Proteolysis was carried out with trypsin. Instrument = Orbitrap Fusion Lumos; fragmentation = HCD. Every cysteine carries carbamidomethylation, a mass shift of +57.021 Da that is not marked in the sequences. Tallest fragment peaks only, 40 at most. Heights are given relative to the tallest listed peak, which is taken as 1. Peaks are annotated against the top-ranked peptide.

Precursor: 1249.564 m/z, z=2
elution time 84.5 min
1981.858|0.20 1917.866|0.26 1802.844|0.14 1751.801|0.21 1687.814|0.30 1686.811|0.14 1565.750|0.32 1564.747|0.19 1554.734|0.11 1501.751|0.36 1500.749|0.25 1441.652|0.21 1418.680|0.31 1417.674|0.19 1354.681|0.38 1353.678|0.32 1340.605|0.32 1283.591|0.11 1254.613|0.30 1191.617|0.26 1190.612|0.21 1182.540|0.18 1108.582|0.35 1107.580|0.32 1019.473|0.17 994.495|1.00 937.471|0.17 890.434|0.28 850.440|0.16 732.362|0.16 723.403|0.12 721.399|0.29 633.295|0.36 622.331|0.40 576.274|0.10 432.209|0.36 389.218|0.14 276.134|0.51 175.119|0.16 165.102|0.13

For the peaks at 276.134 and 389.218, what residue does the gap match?
Spacing 113.084 -> leucine or isoleucine (L/I), residue mass 113.084.

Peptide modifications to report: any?
Yes. To be listed: oxidation on M11.

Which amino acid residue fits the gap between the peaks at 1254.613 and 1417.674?
The step is 163.061; tyrosine (Y) has residue mass 163.063 and matches it.

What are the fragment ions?
175.12 = y1, 622.33 = y5, 721.40 = y6, 850.44 = y7, 937.47 = y8, 994.50 = y9, 1107.58 = y10, 1254.61 = y11, 1417.67 = y12, 1564.75 = y13, 276.13 = b2, 389.22 = b3, 1190.61 = y11-CH4SO, 1353.68 = y12-CH4SO, 1500.75 = y13-CH4SO, 1686.81 = y15-CH4SO, 1108.58 = y10+i, 1191.62 = y11-CH4SO+i, 1354.68 = y12-CH4SO+i, 1418.68 = y12+i, 1501.75 = y13-CH4SO+i, 1565.75 = y13+i

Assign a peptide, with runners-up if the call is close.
{"FQLEDDGEFYM[Oxidation]IGSEVGNYLR": "99%"}